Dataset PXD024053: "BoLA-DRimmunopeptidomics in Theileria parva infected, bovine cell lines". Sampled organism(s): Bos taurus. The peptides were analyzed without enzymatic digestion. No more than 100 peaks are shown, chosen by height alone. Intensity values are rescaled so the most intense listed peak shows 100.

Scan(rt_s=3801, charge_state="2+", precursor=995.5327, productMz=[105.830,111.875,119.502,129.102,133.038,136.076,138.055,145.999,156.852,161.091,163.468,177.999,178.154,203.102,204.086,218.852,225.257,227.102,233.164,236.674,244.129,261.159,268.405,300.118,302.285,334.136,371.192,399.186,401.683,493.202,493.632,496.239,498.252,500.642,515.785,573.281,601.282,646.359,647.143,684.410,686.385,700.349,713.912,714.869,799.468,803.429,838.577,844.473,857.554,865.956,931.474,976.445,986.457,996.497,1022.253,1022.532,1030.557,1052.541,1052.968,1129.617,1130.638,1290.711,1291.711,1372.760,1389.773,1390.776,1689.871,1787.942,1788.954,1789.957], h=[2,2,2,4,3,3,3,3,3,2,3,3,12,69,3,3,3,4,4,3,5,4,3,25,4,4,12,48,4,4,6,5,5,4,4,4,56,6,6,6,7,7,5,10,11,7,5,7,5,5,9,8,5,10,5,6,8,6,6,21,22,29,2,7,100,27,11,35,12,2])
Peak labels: 203.10 [y2 +PS], 601.28 [y6], 700.35 [y7 +V], 261.16 [b2 +IF], 686.39 [b6], 799.47 [b7 +I], 1290.71 [b11], 1389.77 [b12 +V], 1787.94 [b16], 399.19 [y4-H2O], 1372.76 [b12-NH3], 233.16 [a2], 227.10 [int. PE], 300.12 [int. PSD], 496.24 [int. PSDVP], 136.08 [imm(Y)], 1291.71 [b11 M+1], 1390.78 [b12 M+1], 1788.95 [b16 M+1], 1789.96 [b16 M+2]
Candidate: IFPEKAITYQVVPSDVPS, strong
Modified residues: none; Formula: C93H144N20O28; Calculated mass: 1989.0459 Da; Precursor mass error: +2.5 ppm; Protein match: Eukaryotic translation initiation factor 2A (EIF2A, A0AAA9SB04); Neutral mass: 1989.051 Da; Stretches of unproven order: I1-F2, P3-A6, T8-V11, P13-V16, P17-S18